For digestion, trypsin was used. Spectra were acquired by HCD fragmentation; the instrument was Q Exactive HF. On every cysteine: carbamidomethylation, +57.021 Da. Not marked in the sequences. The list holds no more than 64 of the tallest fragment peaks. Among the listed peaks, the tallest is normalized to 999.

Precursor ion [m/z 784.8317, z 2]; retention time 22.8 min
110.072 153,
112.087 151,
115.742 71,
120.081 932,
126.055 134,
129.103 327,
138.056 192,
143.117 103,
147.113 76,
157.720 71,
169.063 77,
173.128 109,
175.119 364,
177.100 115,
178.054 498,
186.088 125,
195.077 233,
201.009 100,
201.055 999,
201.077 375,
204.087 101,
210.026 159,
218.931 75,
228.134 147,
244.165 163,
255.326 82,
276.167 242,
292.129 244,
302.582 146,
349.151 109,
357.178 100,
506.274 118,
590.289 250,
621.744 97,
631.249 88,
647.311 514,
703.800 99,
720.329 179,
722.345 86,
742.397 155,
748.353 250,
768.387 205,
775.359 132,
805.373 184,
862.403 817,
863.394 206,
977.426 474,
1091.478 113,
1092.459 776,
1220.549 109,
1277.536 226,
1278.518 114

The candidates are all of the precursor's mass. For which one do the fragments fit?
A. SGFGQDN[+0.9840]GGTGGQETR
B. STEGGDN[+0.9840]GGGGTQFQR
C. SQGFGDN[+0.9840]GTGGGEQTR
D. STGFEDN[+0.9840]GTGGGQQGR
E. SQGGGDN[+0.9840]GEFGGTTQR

The answer is SGFGQDN[+0.9840]GGTGGQETR, option A.

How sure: high
Interpreted peaks: y1 (175.119), y2 (276.167), y5 (590.289), y6 (647.311), y7 (748.353), y8 (805.373), y9 (862.403), y10 (977.426), y11 (1092.459), y13 (1277.536), b3 (292.129), b4 (349.151), y14-H2O++ (703.800), GQ internal (186.088), imm(R-NH3) (112.087), imm(F) (120.081)